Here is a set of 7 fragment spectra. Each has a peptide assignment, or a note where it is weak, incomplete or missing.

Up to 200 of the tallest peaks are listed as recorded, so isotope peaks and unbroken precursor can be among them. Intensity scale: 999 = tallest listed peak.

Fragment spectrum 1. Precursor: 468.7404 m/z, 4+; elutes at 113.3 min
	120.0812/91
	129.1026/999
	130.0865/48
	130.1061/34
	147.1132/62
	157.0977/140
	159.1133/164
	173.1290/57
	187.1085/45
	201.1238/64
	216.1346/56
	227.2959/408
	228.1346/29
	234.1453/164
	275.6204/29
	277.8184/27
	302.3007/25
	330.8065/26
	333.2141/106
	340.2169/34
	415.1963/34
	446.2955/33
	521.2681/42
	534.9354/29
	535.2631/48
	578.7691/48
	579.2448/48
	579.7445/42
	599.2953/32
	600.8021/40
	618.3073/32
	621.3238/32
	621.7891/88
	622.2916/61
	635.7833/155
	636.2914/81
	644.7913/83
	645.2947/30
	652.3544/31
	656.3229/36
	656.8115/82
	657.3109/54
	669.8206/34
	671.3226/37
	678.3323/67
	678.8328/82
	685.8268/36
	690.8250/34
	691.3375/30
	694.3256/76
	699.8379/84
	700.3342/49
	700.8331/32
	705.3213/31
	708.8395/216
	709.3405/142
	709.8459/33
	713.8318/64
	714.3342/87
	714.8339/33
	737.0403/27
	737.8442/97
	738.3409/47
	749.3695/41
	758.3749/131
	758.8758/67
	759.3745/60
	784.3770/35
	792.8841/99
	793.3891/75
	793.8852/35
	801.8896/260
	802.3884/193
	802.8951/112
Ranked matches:
1) GVLSVSEFVLAGDNLVSK with a calcium ion in place of two protons (+37.947 Da) (unlocalised): tentative
What each peak is: 147.1132 (y1), 234.1453 (y2), 333.2141 (y3), 446.2955 (y4), 708.8395 (y13++), 758.3749 (y14++), 801.8896 (y15++), 157.0977 (b2), 130.0865 (y1-NH3), 216.1346 (y2-H2O), 656.3229 (y12-H2O++), 656.8115 (y12-NH3++), 699.8379 (y13-H2O++), 749.3695 (y14-H2O++), 792.8841 (y15-H2O++), 129.1026 (a2), 159.1133 (internal SV-CO), 173.1290 (internal LS-CO), 187.1085 (internal SV), 201.1238 (internal LS), 228.1346 (internal NL), 120.0812 (immonium F), 130.1061 (a2 13C), 657.3109 (y12-NH3++ 13C), 700.3342 (y13-H2O++ 13C), 700.8331 (y13-H2O++ 13C2), 709.3405 (y13++ 13C), 709.8459 (y13++ 13C2), 758.8758 (y14++ 13C), 759.3745 (y14++ 13C2), 793.3891 (y15-H2O++ 13C), 793.8852 (y15-H2O++ 13C2), 802.3884 (y15++ 13C), 802.8951 (y15++ 13C2)

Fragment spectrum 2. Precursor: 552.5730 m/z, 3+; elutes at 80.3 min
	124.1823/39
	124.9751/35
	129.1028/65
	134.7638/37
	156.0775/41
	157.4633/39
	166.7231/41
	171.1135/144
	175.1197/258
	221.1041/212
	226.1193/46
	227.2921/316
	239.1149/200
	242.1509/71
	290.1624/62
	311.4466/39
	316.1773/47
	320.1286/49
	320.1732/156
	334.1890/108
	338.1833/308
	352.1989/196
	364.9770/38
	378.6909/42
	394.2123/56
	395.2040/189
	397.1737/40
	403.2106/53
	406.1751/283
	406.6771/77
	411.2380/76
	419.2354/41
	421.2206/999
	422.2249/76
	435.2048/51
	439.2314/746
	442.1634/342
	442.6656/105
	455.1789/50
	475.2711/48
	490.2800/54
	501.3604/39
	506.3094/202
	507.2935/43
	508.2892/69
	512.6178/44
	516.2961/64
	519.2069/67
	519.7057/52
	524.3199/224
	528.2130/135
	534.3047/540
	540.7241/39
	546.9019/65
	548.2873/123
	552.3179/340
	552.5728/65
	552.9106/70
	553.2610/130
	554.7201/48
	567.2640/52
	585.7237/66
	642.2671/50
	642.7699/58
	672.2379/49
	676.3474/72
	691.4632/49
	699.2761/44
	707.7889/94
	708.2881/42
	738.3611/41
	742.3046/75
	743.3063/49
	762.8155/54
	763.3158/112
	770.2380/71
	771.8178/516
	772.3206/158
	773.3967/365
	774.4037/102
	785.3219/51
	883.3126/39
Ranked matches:
1) LGAMLDEDPQLMER and a calcium ion in place of two protons (+37.947 Da), position not fixed by the fragments: fairly confident
Organism: Arabidopsis thaliana
What each peak is: 175.1197 (y1), 435.2048 (y3), 548.2873 (y4), 676.3474 (y5), 773.3967 (y6), 528.2130 (y8++), 585.7237 (y9++), 642.2671 (y10++), 707.7889 (y11++), 771.8178 (y13++), 171.1135 (b2), 242.1509 (b3), 883.3126 (b8), 378.6909 (y6-NH3++), 519.2069 (y8-H2O++), 699.2761 (y11-NH3++), 762.8155 (y13-H2O++), 546.9019 (precursor-NH3+++), 552.5728 (precursor+++), 519.7057 (y8-H2O++ 13C), 552.9106 (precursor+++ 13C), 642.7699 (y10++ 13C), 708.2881 (y11++ 13C), 772.3206 (y13++ 13C), 774.4037 (y6 13C)

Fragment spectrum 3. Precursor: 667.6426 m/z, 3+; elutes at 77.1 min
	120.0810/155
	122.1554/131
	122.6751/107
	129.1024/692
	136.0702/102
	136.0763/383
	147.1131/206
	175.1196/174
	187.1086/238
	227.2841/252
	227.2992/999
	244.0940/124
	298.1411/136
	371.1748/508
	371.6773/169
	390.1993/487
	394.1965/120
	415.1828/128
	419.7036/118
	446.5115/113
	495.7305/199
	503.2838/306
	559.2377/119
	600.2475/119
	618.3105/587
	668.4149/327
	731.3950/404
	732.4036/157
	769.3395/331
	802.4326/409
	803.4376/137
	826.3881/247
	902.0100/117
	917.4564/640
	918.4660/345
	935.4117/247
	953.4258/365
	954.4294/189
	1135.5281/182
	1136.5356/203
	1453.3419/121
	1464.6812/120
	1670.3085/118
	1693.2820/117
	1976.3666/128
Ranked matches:
1) GKEEDN(-17.03)LPSMDALDINEK: leaning
What each peak is: 147.1131 (y1), 390.1993 (y3), 503.2838 (y4), 618.3105 (y5), 731.3950 (y6), 802.4326 (y7), 917.4564 (y8), 1135.5281 (y10), 559.2377 (b5), 769.3395 (b7), 953.4258 (b9), 600.2475 (b11++), 129.1024 (y1-H2O), 298.1411 (b3-NH3), 935.4117 (b9-H2O), 244.0940 (internal NE), 415.1828 (internal DALD), 732.4036 (y6 13C), 803.4376 (y7 13C), 918.4660 (y8 13C), 954.4294 (b9 13C), 1136.5356 (y10 13C)

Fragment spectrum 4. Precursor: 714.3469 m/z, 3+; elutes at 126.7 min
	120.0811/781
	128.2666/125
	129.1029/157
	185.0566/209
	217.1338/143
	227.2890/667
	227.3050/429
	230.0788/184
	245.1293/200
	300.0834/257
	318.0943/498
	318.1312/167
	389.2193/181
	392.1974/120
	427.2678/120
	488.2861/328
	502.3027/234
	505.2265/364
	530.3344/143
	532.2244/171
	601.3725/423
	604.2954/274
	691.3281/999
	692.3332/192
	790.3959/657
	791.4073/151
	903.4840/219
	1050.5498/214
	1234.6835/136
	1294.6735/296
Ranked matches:
1) DSDLTTDVPFFLVSVS(-18.01)SDSK: doubtful
2) DSDLTTDVPFFLVSVSS(-18.01)DSK: doubtful
3) DSDLTTDVPFFLVSVSSDS(-18.01)K: doubtful
4) DSDLTTDVPFFLVSVSSD(-18.01)SK: doubtful
Localization is not certain.
What each peak is (first sequence): 505.2265 (y5), 604.2954 (y6), 691.3281 (y7), 790.3959 (y8), 903.4840 (y9), 1050.5498 (y10), 1294.6735 (y12), 318.0943 (b3), 532.2244 (b5), 129.1029 (y1-H2O), 185.0566 (b2-H2O), 300.0834 (b3-H2O), 217.1338 (internal PF-CO), 245.1293 (internal PF), 318.1312 (internal TTD), 392.1974 (internal PFF), 120.0811 (immonium F), 692.3332 (y7 13C)

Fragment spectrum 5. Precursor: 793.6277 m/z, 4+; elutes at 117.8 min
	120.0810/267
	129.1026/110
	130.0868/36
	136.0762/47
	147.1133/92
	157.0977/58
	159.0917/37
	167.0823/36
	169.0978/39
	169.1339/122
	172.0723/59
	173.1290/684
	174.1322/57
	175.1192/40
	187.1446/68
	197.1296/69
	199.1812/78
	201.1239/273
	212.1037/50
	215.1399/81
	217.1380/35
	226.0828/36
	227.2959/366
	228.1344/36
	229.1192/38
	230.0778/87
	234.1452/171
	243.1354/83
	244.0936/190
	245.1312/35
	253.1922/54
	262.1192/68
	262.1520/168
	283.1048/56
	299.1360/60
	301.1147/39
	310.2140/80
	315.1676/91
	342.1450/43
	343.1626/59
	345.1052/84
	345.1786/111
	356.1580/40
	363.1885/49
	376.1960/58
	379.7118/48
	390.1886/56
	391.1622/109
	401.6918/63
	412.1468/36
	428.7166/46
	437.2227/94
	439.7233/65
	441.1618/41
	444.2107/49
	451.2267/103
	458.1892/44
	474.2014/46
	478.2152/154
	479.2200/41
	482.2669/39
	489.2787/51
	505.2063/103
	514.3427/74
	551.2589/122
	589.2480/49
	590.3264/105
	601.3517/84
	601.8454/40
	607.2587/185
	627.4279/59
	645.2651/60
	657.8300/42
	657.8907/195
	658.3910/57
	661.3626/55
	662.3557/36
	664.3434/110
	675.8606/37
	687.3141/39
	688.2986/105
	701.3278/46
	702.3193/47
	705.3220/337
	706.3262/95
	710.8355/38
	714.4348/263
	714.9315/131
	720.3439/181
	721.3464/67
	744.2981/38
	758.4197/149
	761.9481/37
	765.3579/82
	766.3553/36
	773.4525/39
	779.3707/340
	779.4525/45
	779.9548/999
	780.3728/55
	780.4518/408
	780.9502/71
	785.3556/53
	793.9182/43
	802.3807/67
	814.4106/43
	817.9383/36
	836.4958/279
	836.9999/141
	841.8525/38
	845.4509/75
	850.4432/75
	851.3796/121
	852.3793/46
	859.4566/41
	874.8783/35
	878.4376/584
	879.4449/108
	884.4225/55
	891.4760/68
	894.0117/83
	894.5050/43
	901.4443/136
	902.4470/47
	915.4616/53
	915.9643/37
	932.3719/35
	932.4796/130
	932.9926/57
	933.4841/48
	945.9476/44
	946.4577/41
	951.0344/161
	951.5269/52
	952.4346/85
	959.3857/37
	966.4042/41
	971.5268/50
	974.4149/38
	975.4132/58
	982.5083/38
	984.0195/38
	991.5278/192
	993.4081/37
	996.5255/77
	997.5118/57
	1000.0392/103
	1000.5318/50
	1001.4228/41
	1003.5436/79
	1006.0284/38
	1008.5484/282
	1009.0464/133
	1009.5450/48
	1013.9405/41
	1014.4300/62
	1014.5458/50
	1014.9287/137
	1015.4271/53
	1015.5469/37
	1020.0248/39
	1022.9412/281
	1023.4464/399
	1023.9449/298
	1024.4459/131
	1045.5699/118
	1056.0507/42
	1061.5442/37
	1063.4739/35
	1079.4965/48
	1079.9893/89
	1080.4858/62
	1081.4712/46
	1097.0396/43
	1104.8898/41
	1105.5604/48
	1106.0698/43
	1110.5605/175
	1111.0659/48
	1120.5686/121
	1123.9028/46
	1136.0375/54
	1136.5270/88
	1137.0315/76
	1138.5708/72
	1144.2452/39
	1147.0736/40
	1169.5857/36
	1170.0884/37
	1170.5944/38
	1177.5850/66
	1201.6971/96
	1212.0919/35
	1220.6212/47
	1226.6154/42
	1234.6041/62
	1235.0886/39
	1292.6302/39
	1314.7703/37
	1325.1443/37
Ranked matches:
1) TVNEFNPVIIPSNGPLNFDETMIEDESK with a sodium ion in place of a proton (+21.982 Da) (unlocalised): fairly confident
What each peak is: 147.1133 (y1), 234.1452 (y2), 363.1885 (y3), 478.2152 (y4), 607.2587 (y5), 720.3439 (y6), 851.3796 (y7), 952.4346 (y8), 1081.4712 (y9), 974.4149 (y17++), 1022.9412 (y18++), 1079.4965 (y19++), 1136.0375 (y20++), 201.1239 (b2), 315.1676 (b3), 444.2107 (b4), 705.3220 (b6), 802.3807 (b7), 901.4443 (b8), 129.1026 (y1-H2O), 130.0868 (y1-NH3), 345.1786 (y3-H2O), 589.2480 (y5-H2O), 1063.4739 (y9-H2O), 1013.9405 (y18-H2O++), 1014.4300 (y18-NH3++), 687.3141 (b6-H2O), 688.2986 (b6-NH3), 785.3556 (b7-NH3), 884.4225 (b8-NH3), 996.5255 (b9-H2O), 173.1290 (a2), 299.1360 (internal PSN), 310.2140 (internal PVI), 343.1626 (internal VNE), 356.1580 (internal PSNG), 391.1622 (internal NEF), 505.2063 (internal NEFN), 120.0810 (immonium F), 174.1322 (a2 13C), 479.2200 (y4 13C), 706.3262 (b6 13C), 721.3464 (y6 13C), 852.3793 (y7 13C), 902.4470 (b8 13C), 1014.9287 (y18-NH3++ 13C), 1015.4271 (y18-NH3++ 13C2), 1023.4464 (y18++ 13C), 1023.9449 (y18++ 13C2), 1024.4459 (y18++ 13C3), 1079.9893 (y19++ 13C), 1080.4858 (y19++ 13C2)

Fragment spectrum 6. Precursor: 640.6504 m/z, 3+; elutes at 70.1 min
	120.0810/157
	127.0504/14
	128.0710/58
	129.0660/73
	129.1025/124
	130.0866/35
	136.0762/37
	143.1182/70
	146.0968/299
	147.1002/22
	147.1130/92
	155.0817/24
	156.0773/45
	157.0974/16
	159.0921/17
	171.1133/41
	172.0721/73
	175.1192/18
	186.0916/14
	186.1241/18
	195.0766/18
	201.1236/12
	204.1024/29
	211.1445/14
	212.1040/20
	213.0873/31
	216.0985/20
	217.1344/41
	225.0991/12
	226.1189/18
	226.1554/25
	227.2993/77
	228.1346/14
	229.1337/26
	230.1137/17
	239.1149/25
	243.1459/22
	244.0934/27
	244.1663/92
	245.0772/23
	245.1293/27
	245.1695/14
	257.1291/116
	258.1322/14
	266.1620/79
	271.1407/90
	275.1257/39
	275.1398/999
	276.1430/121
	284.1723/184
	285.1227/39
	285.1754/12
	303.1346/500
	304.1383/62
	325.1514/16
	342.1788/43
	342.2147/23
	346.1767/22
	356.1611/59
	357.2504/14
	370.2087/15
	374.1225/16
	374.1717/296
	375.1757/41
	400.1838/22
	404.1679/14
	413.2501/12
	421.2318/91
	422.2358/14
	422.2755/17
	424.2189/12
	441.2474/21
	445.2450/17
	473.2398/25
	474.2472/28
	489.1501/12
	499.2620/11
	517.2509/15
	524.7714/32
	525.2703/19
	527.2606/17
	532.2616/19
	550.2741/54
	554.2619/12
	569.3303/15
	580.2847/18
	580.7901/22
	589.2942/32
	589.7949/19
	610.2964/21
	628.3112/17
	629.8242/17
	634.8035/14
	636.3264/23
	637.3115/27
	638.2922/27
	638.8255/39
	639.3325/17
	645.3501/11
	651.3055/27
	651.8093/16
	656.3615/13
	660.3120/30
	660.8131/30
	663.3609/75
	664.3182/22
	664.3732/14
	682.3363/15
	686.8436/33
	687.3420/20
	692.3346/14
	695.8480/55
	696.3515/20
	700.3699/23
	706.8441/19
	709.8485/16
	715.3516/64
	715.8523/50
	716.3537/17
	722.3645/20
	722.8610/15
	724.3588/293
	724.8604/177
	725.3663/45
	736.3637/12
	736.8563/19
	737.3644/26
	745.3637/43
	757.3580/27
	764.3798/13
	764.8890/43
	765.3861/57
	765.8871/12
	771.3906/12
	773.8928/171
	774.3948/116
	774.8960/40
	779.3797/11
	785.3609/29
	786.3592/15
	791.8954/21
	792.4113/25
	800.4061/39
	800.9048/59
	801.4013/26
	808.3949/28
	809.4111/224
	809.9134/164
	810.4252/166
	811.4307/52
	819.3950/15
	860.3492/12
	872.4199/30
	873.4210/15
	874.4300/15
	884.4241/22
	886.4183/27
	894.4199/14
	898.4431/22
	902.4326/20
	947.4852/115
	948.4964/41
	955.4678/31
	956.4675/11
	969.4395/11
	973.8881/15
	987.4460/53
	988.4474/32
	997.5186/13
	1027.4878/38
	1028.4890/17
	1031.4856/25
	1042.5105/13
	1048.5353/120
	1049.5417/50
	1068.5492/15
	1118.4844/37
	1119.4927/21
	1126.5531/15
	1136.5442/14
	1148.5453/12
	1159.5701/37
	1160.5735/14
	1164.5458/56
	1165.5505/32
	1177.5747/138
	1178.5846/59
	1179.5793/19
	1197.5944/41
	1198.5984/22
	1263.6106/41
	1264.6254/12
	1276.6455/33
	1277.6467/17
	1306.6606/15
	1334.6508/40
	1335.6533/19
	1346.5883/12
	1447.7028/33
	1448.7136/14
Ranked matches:
1) (+26.02)-EFAVGNVETHFIEHHK: fairly confident
Matched intensity: 70%
Bond coverage: 14 of 15
Order not fixed by the main ion series: E1-F2
What each peak is: 147.1130 (y1), 284.1723 (y2), 421.2318 (y3), 550.2741 (y4), 663.3609 (y5), 810.4252 (y6), 947.4852 (y7), 474.2472 (y7++), 1048.5353 (y8), 524.7714 (y8++), 1177.5747 (y9), 589.2942 (y9++), 1276.6455 (y10), 638.8255 (y10++), 695.8480 (y11++), 1447.7028 (y12), 724.3588 (y12++), 773.8928 (y13++), 809.4111 (y14++), 303.1346 (b2), 374.1717 (b3), 473.2398 (b4), 872.4199 (b8), 129.1025 (y1-H2O), 130.0866 (y1-NH3), 266.1620 (y2-H2O), 532.2616 (y4-H2O), 645.3501 (y5-H2O), 792.4113 (y6-H2O), 1159.5701 (y9-H2O), 580.2847 (y9-H2O++), 629.8242 (y10-H2O++), 686.8436 (y11-H2O++), 715.3516 (y12-H2O++), 764.8890 (y13-H2O++), 765.3861 (y13-NH3++), 800.4061 (y14-H2O++), 800.9048 (y14-NH3++), 285.1227 (b2-H2O), 356.1611 (b3-H2O), 128.0710 (a1), 275.1398 (a2), 346.1767 (a3), 445.2450 (a4), 143.1182 (internal AV-CO), 157.0974 (internal VG), 171.1133 (internal AV), 172.0721 (internal GN), 228.1346 (internal AVG), 239.1149 (internal TH), 271.1407 (internal VGN), 275.1257 (internal HH), 342.1788 (internal AVGN), 370.2087 (internal VGNV), 400.1838 (internal GNVE), 404.1679 (internal EHH), 517.2509 (internal IEHH), 527.2606 (internal HFIE), 120.0810 (immonium F), 276.1430 (a2 13C), 285.1754 (y2 13C), 304.1383 (b2 13C), 375.1757 (b3 13C), 422.2358 (y3 13C), 525.2703 (y8++ 13C), 580.7901 (y9-H2O++ 13C), 589.7949 (y9++ 13C), 639.3325 (y10++ 13C), 687.3420 (y11-H2O++ 13C), 696.3515 (y11++ 13C), 715.8523 (y12-H2O++ 13C), 716.3537 (y12-H2O++ 13C2), 724.8604 (y12++ 13C), 725.3663 (y12++ 13C2), 765.8871 (y13-NH3++ 13C), 774.3948 (y13++ 13C), 774.8960 (y13++ 13C2), 801.4013 (y14-NH3++ 13C), 809.9134 (y14++ 13C), 811.4307 (y6 13C), 873.4210 (b8 13C), 874.4300 (b8 13C2), 948.4964 (y7 13C), 1049.5417 (y8 13C), 1160.5735 (y9-H2O 13C), 1178.5846 (y9 13C), 1179.5793 (y9 13C2), 1277.6467 (y10 13C), 1448.7136 (y12 13C)

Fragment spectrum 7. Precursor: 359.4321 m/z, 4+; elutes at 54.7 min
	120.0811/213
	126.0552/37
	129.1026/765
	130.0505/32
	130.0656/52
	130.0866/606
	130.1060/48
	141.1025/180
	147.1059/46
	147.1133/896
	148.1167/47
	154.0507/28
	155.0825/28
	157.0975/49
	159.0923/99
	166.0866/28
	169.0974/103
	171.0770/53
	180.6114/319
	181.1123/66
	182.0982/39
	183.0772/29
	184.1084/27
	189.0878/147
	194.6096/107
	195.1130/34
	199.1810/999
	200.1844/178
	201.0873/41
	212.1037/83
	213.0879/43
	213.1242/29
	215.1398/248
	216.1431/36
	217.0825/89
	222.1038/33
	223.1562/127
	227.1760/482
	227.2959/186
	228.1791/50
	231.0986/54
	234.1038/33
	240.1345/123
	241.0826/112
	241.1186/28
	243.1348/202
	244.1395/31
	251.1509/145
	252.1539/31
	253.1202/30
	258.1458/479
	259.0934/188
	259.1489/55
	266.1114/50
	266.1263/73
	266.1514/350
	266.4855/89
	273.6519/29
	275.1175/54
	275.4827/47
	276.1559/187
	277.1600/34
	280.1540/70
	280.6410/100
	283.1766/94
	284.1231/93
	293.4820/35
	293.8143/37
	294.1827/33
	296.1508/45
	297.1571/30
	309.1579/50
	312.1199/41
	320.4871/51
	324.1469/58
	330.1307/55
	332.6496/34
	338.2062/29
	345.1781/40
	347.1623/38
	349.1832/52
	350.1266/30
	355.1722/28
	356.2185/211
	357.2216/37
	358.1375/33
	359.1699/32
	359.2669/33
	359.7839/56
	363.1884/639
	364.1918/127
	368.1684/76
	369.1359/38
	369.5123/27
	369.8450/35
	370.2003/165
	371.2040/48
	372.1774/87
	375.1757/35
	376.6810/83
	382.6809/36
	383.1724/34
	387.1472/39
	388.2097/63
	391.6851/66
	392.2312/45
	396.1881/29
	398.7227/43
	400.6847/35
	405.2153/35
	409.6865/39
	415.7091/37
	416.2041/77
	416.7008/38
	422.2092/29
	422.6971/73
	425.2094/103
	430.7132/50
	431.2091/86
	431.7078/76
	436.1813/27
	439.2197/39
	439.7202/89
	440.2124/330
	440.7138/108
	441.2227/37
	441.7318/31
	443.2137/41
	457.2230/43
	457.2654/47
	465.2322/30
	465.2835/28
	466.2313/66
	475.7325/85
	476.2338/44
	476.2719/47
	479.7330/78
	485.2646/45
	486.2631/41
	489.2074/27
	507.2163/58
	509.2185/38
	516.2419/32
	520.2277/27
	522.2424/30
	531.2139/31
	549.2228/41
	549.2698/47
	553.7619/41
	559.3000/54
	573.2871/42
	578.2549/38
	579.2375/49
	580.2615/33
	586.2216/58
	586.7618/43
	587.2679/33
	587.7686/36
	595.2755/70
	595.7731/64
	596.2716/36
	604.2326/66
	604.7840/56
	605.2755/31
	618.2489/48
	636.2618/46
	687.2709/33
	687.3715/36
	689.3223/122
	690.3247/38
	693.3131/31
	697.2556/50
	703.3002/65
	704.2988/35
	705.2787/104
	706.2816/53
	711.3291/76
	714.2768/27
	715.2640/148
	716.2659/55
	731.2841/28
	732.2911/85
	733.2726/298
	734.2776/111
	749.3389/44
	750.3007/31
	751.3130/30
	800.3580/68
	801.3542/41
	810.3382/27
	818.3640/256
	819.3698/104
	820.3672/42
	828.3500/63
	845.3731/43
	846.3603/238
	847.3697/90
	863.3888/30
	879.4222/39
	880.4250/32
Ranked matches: unknown

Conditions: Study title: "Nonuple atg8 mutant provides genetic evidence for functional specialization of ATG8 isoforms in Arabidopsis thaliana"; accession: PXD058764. Taxon: Arabidopsis thaliana. Proteins were cut into peptides with trypsin. The instrument was Orbitrap Exploris 480, and the fragmentation method was HCD.